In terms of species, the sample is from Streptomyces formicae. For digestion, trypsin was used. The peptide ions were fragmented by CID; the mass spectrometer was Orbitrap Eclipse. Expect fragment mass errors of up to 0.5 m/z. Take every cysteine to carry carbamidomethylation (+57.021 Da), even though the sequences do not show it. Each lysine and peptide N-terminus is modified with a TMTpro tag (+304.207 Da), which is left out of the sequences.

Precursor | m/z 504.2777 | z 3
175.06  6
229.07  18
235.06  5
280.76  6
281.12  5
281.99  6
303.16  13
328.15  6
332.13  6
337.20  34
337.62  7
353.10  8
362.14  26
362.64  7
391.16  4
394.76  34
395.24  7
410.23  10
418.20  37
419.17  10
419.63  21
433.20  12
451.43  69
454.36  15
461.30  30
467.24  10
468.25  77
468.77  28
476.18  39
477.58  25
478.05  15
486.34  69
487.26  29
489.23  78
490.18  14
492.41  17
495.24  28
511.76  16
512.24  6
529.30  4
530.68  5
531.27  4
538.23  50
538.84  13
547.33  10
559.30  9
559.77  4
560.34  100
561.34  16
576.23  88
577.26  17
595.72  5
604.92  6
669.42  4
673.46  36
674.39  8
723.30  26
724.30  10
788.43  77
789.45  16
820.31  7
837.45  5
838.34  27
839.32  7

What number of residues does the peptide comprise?
11 residues long.

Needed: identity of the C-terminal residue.
Arginine (R)

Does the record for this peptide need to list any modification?
No, none to report.

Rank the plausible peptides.
- GVVLDFSADQR - high

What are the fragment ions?
560.34 = b3, 576.23 = y5, 489.23 = y4, 468.25 = b6++, 788.43 = b5, 538.23 = b8-H2O++, 476.18 = y8++, 418.20 = y3, 673.46 = b4, 394.76 = b5++, 461.30 = b2, 838.34 = y7, 362.14 = b1 or y6++, 723.30 = y6, 419.63 = y7++, 577.26 = y5 iso1, 511.76 = b7++, 561.34 = b3 iso1, 789.45 = b5 iso1, 490.18 = y4 iso1, 303.16 = y2, 433.20 = a2, 419.17 = y3 iso1, 724.30 = y6 iso1, 467.24 = y8-H2O++, 547.33 = b8++, 353.10 = y6-H2O++, 674.39 = b4 iso1, 839.32 = y7 iso1, 820.31 = y7-H2O, 175.06 = y1, 604.92 = b9++

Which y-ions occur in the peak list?
y1, y2, y3, y4, y5, y6, y7 and y8.

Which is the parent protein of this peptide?
Salicylate hydroxylase (KY5_7511, A0A291QLF0), residues 434 to 444.

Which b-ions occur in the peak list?
b2, b3, b4, b5, b6, b7, b8 and b9.